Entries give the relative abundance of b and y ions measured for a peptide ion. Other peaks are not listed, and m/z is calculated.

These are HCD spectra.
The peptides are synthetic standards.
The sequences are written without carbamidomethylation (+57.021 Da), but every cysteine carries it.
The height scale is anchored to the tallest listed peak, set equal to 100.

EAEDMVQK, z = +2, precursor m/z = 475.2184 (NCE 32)
147.11, 69 "y1";
201.09, 23 "b2";
253.14, 1 "y4 2+";
275.17, 76 "y2";
374.24, 65 "y3";
505.28, 59 "y4";
576.20, 1 "b5";
620.31, 100 "y5";
749.35, 72 "y6";
820.39, 17 "y7"

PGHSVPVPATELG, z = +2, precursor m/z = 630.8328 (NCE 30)
155.08, 11 "b2";
189.12, 41 "y2";
292.14, 10 "b3";
318.17, 4 "y3";
379.17, 13 "b4";
386.21, 13 "b8 2+";
421.73, 20 "b9 2+";
472.25, 27 "b10 2+";
478.24, 63 "b5";
536.77, 26 "b11 2+";
575.29, 13 "b6";
587.30, 63 "y6";
593.32, 10 "b12 2+";
674.36, 100 "b7";
686.37, 4 "y7";
842.45, 22 "b9";
943.50, 13 "b10";
1072.54, 62 "b11"

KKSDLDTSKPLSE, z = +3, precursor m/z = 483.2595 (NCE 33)
129.10, 100 "b2 2+";
148.06, 76 "y1";
230.13, 6 "b4 2+";
235.09, 55 "y2";
257.20, 11 "b2";
286.67, 4 "b5 2+";
344.19, 15 "b6 2+";
344.23, 2 "b3";
348.18, 3 "y3";
381.21, 2 "y7 2+";
394.71, 3 "b7 2+";
438.23, 2 "b8 2+";
445.23, 54 "y4";
459.26, 20 "b4";
502.27, 2 "b9 2+";
550.80, 6 "b10 2+";
572.34, 10 "b5";
573.32, 16 "y5";
607.34, 7 "b11 2+";
650.86, 3 "b12 2+";
660.36, 26 "y6";
687.37, 14 "b6";
761.40, 16 "y7";
788.41, 3 "b7";
875.45, 6 "b8";
876.43, 7 "y8";
1003.54, 3 "b9"